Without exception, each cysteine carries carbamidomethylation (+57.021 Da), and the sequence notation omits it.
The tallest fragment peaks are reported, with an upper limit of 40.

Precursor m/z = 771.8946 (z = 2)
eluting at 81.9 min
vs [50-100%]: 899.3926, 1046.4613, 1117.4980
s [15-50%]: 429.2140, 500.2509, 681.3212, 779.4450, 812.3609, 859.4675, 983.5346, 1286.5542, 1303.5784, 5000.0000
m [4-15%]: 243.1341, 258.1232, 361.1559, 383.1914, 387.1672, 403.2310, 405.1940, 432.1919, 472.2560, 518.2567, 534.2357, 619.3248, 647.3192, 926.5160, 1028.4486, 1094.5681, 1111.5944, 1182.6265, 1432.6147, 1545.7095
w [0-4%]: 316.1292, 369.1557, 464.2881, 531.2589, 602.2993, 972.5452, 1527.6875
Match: SCLAQGFPFAFGLK (90%)
Molecular formula: C73H107N17O18S; Intensity explained: 11%; Cleavages seen: 6 of 13
Annotation: 361.1559 b3 | 432.1919 b4 | 464.2881 y4 | 779.4450 y7 | 926.5160 y8 | 983.5346 y9 | 1094.5681 y10-17 | 1111.5944 y10 | 1182.6265 y11

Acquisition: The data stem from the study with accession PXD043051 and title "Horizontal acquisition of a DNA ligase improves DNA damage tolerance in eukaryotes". In terms of species, the sample is from Adineta vaga. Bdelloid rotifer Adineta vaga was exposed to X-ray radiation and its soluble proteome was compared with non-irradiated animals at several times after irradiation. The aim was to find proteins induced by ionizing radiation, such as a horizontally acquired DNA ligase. The sample: material: whole animal soluble protein extract. enzyme=trypsin. Mass spectrometer: timsTOF Pro.